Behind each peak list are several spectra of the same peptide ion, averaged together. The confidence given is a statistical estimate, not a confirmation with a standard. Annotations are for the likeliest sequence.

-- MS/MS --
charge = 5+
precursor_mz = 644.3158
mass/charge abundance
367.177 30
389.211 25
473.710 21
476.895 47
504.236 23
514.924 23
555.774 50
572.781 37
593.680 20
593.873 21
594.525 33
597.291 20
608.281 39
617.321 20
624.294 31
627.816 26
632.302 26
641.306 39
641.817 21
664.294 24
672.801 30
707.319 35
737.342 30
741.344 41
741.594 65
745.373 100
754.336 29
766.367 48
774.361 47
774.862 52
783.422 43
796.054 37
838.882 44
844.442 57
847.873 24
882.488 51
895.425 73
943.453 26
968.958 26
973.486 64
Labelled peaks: 389.211 is y3, 473.710 is b10²⁺, 476.895 is b14³⁺, 504.236 is y4, 555.774 is y10²⁺, 572.781 is b12²⁺, 597.291 is y16³⁺, 617.321 is y5, 624.294 is b6, 632.302 is b13-H2O²⁺, 641.306 is b13²⁺, 641.817 is b13²⁺ isotope, 737.342 is y13-NH3²⁺, 745.373 is y7, 774.361 is y14²⁺, 774.862 is y14²⁺ isotope, 796.054 is y22³⁺, 838.882 is y15²⁺, 844.442 is y8, 895.425 is y16²⁺, 968.958 is y17²⁺, 973.486 is y9
Potential peptides:
  GVVHAC[Carbamidomethyl]HAGGVVHFLEGWGHHEVGAIDVDR | 0.99
PTMs: carbamidomethylation on C6
Backbone bonds with an ion: 15 of 29

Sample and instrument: The sample originates from Zea mays. The technique used to fragment the peptides was CID.